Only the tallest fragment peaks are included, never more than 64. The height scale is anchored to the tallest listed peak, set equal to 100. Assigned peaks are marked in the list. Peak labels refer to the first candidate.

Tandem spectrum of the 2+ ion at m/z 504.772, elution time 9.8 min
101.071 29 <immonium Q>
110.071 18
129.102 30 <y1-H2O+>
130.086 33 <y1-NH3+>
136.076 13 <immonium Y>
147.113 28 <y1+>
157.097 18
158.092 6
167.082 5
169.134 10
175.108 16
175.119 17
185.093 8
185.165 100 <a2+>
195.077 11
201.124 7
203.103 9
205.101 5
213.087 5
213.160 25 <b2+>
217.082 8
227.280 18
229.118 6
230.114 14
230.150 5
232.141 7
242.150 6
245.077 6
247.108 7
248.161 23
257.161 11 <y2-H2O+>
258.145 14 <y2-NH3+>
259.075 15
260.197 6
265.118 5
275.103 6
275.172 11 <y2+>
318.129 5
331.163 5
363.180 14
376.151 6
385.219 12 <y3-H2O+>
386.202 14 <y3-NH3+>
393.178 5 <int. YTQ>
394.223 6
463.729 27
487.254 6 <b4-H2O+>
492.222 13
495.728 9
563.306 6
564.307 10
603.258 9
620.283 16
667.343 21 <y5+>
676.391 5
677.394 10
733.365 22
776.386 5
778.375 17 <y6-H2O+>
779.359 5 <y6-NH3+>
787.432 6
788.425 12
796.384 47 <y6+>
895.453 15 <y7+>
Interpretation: LVEYTQQK - 0.99
Molecular formula: C45H73N11O15; Theoretical neutral mass: 1007.5288 Da; Matched intensity: 49%; Measured neutral mass: 1007.529 Da; Termini: one end was not made by the enzyme

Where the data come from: Cleaved with trypsin. Fragmentation technique: HCD.